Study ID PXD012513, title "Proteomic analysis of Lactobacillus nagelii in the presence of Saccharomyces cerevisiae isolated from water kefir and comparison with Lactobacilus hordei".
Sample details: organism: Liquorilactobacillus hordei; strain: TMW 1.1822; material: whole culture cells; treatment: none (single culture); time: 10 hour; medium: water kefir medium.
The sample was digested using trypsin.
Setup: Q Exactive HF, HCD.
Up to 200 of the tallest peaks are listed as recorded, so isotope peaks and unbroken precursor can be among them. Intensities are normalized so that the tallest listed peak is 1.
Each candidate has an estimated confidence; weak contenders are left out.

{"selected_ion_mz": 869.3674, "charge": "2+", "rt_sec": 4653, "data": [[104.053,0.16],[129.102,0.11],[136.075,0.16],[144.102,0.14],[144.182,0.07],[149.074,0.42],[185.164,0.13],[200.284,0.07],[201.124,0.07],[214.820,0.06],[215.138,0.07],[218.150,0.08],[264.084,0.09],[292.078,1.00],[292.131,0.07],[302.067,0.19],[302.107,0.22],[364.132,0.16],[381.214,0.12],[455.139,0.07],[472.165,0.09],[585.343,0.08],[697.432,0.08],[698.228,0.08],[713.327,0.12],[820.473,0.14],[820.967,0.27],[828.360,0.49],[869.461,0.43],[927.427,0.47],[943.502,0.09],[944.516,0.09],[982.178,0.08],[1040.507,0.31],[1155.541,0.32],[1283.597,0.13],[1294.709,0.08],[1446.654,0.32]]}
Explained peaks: 292.078 b2 | 828.360 y7 | 927.427 y8 | 1155.541 y10 | 1446.654 y12 | 1040.507 y9 | 104.053 imm M | 136.075 imm Y | 1283.597 y11 | 713.327 y6 | 381.214 y3 | 129.102 y1-H2O | 264.084 a2 | 218.150 y2 | 698.228 b5 | 455.139 b3 | 201.124 y2-NH3 | 292.131 int YQ
Interpretation: MC[Carbamidomethyl]YQDLVDTC[Carbamidomethyl]AYAK, 99%
Mods: carbamidomethylation on C2 and carbamidomethylation on C10
Bonds covered: 9 of 13
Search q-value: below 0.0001
Protein's organism: Liquorilactobacillus hordei